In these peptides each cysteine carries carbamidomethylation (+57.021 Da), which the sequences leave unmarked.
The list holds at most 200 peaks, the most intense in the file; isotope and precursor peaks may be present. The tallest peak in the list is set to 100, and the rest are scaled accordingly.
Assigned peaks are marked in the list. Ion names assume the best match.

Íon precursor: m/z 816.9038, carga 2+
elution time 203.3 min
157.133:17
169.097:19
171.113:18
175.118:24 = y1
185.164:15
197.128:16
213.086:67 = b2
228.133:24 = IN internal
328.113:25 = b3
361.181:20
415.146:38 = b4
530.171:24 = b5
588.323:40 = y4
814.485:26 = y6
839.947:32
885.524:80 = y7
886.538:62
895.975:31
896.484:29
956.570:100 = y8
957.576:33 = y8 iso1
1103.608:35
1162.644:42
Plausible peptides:
- DPDSDFAALINLWR, probability 99%
PTMs: none
Chemical formula: C74H109N19O23
Monoisotopic mass: 1631.7944 Da
Precursor mass error: -0.8 ppm
From protein: RNA helicase (PA3297, Q9HYU6)
Protein's organism: Pseudomonas aeruginosa
Precursor neutral mass: 1631.793 Da

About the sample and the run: Derived from Pseudomonas aeruginosa PAO1. Enzyme used for proteolysis: trypsin. Data acquired on Q Exactive.